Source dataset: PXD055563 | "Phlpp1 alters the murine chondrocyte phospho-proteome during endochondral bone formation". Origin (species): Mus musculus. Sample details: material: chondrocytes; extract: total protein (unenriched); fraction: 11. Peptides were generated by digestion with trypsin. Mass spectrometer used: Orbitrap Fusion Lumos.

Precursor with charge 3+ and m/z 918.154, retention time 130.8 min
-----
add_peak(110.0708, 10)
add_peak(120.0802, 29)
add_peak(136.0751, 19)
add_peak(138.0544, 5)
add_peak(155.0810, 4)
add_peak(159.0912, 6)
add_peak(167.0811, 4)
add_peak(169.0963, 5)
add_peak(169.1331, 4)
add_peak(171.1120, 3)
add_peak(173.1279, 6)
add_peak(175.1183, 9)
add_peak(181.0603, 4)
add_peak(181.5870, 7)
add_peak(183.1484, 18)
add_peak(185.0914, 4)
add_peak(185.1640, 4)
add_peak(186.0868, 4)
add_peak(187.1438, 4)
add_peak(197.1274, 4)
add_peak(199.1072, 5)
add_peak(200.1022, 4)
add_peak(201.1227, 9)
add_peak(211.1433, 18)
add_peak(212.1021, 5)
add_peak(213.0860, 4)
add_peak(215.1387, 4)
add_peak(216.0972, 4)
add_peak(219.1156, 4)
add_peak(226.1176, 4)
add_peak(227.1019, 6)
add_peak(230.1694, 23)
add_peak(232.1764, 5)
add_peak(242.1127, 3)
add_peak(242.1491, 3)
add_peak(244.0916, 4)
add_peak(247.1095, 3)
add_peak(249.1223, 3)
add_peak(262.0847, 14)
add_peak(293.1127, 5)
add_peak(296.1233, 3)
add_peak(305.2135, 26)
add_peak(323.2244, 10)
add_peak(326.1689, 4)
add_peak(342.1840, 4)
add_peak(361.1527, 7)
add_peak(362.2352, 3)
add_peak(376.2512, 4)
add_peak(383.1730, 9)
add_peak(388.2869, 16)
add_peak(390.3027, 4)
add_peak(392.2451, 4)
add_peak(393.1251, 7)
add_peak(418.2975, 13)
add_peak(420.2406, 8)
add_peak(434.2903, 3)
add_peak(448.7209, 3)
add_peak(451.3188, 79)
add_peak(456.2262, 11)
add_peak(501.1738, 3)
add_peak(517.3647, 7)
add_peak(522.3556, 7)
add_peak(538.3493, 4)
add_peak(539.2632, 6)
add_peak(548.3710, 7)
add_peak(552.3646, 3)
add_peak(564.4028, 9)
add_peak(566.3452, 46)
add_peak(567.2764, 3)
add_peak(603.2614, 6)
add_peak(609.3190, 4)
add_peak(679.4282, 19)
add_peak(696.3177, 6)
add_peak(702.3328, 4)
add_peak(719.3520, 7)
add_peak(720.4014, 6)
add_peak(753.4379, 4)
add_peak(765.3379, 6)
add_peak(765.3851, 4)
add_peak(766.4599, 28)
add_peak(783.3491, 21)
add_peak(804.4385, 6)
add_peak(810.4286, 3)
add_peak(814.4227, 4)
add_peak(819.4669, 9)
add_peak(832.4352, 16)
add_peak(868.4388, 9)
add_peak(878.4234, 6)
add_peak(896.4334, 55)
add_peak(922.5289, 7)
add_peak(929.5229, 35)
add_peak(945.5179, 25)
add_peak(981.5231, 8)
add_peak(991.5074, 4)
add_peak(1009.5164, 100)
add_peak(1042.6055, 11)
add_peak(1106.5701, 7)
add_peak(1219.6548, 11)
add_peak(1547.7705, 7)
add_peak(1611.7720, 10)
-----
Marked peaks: {"b(6)": 1009.5164, "y(1)": 451.3188, "b(5)": 896.4334, "y(2)": 566.3452, "y(5)": 929.5229, "y(4)": 766.4599, "tag ion": 305.2135, "b(6)-CH4SO": 945.5179, "b(4)": 783.3491, "y(3)": 679.4282, "Imm-Y": 136.0751, "int. LP": 211.1433, "int. LP-CO": 183.1484, "b(5)-CH4SO": 832.4352, "int. M[+15.9949]N": 262.0847, "y(6)": 1042.6055, "b(8)": 1219.6548, "b(11)": 1611.7720, "a(5)": 868.4388, "int. SL": 201.1227, "b(1)": 420.2406, "a(6)": 981.5231, "b(7)": 1106.5701, "int. M[+15.9949]NM": 393.1251, "b(11)-CH4SO": 1547.7705, "b(4)-CH4SO": 719.3520, "b(4)-H2O": 765.3379, "int. SL-CO": 173.1279, "int. PLM[+15.9949]NM": 603.2614, "b(5)-H2O": 878.4234, "b(3)": 696.3177, "int. PLM[+15.9949]NMV": 702.3328, "b(6)-H2O": 991.5074, "a(1)": 392.2451, "y(1)-NH3": 434.2903, "b(2)": 567.2764}
Best match: [+304.2071]-DM[+15.9949]ESLLPLM[+15.9949]NMVIYSIDK[+304.2071]
Est. probability: 55%
Close rivals: [+304.2071]-DM[+15.9949]ESLLPLMNM[+15.9949]VIYSIDK[+304.2071] - 45%
The fragments leave the site open.
Precursor neutral mass: 2751.440 Da